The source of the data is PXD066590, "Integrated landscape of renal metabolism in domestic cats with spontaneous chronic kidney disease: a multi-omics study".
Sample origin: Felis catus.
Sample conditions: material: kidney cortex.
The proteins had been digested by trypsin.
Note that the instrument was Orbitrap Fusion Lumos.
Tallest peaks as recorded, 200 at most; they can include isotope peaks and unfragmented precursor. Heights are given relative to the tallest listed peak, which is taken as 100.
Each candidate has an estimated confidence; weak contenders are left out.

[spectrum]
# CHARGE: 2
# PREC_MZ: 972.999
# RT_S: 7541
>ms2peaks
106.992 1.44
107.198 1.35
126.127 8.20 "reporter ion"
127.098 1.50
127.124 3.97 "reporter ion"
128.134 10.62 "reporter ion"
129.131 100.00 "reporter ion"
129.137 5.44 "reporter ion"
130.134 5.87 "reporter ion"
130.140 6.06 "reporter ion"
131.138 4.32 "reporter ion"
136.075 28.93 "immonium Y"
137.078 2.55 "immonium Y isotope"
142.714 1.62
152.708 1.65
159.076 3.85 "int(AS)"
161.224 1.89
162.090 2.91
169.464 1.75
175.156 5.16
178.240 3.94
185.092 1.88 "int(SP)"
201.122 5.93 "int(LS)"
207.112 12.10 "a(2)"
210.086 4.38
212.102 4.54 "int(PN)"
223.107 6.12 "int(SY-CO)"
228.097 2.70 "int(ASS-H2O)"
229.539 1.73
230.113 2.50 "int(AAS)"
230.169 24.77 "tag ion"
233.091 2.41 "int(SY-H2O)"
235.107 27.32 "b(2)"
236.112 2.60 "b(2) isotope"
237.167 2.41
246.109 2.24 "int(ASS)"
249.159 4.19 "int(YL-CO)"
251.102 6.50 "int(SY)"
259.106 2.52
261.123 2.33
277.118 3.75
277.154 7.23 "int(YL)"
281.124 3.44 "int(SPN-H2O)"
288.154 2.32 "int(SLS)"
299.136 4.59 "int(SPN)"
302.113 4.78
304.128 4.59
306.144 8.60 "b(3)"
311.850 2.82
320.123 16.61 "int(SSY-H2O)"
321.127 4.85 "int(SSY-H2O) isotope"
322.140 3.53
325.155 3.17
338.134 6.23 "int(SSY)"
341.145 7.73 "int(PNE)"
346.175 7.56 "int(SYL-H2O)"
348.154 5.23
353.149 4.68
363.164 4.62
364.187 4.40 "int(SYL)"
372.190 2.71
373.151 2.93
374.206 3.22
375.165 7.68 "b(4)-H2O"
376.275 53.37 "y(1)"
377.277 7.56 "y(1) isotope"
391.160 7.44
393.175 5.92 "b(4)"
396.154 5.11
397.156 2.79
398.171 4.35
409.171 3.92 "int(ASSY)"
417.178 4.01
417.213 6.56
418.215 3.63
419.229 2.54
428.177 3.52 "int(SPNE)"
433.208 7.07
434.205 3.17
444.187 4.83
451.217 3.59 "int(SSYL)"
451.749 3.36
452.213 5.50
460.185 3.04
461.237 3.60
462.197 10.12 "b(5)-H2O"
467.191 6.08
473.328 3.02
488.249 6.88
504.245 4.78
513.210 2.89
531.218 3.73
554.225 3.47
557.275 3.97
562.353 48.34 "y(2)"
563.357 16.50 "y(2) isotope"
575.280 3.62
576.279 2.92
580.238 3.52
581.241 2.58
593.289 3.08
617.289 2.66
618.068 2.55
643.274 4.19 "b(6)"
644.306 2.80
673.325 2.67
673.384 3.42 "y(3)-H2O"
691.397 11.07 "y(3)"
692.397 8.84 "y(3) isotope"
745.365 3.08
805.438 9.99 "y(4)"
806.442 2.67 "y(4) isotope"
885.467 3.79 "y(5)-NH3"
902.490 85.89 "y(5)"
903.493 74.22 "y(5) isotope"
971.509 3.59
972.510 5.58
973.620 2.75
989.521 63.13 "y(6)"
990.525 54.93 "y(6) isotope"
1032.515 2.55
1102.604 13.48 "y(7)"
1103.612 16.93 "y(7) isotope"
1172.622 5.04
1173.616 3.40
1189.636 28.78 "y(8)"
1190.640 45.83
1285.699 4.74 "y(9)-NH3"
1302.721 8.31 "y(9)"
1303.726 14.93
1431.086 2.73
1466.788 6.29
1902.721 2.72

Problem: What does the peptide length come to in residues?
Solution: Its length is 15 residues.

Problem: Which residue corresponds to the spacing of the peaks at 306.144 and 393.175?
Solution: A difference of 87.031 is observed; it matches serine (S), residue mass 87.032.

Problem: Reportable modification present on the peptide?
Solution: Yes. What should be reported: a TMT 6/10/11-plex tag on K15.

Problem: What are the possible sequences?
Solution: YAASSYLSLSPNEWK(tmt)
Match confidence: confident, 99%

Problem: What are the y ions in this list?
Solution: y1, y2, y3, y4, y5, y6, y7, y8 and y9.

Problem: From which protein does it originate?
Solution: Ig-like domain-containing protein (A0ABI7XRD6), residues 66 to 80; it is shared, with other genes numbering 17.